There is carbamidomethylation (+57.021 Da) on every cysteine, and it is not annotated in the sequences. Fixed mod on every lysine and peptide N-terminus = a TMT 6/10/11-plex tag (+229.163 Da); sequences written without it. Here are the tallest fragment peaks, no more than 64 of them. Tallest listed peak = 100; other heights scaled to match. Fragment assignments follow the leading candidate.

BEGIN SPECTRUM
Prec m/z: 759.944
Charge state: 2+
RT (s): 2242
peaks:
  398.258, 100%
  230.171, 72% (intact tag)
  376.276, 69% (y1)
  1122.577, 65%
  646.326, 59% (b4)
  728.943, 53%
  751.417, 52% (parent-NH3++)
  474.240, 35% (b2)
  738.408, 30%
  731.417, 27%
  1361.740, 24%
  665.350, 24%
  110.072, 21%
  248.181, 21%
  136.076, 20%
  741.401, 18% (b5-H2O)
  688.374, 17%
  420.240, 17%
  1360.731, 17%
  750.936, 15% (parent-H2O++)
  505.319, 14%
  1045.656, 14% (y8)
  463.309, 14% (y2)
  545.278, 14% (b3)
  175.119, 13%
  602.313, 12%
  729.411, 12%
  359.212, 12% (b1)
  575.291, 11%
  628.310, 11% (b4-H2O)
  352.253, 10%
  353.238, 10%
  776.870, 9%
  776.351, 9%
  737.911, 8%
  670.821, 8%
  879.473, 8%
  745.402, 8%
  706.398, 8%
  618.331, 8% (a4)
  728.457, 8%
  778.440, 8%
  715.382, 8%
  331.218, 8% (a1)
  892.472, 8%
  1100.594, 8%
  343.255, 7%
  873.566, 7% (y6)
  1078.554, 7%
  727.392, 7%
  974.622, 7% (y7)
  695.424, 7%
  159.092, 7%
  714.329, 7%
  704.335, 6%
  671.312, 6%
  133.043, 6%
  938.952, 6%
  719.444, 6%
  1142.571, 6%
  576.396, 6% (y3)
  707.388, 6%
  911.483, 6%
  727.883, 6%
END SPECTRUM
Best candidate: EDATLPSLSK
Confidence in the match: very high
Modified residues: only the fixed ones
Theoretical neutral mass: 1517.8707 Da
Matched intensity: 37%
Bond coverage: 7 of 9
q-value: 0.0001
Precursor neutral mass: 1517.873 Da
Order taken from the database: L5-S7

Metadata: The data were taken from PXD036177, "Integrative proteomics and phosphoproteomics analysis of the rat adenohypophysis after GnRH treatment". The sample was sourced from Rattus norvegicus. Experimental condition: material: adenohypophysis; multiplexed conditions: negative control and GnRH (gonadorelin) treated. Proteolytic enzyme: trypsin. Spectra from Q Exactive HF, fragmentation method HCD.